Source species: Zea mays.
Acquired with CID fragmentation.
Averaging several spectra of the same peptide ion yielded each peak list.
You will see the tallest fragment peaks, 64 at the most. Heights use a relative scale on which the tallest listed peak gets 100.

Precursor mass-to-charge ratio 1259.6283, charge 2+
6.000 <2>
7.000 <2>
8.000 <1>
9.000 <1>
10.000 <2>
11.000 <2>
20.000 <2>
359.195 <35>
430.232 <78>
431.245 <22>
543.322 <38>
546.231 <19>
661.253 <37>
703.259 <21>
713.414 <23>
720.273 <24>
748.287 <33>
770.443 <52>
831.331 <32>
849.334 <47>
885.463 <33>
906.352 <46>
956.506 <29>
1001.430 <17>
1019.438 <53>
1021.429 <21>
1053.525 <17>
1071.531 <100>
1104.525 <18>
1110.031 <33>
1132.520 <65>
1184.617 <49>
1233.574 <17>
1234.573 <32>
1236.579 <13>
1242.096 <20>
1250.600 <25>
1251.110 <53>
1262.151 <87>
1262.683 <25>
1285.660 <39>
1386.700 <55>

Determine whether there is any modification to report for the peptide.
The answer is no.

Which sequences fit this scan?
IWDMDSTGLLTTIDADGGLIASPR
Reliability: very strong

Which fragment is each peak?
y(3) (359.195), y(4) (430.232), y(5) (543.322), y(7) (713.414), y(8) (770.443), y(9) (885.463), y(10) (956.506), y(11) (1071.531), y(12) (1184.617), y(13) (1285.660), y(14) (1386.700), y(22)²⁺ (1110.031), b(4) (546.231), b(5) (661.253), b(6) (748.287), b(7) (849.334), b(8) (906.352), b(9) (1019.438), b(10) (1132.520), b(11) (1233.574), y(11)-H2O (1053.525), b(7)-H2O (831.331), b(9)-H2O (1001.430), a(10) (1104.525), p-H2O²⁺ (1250.600), p-NH3²⁺ (1251.110)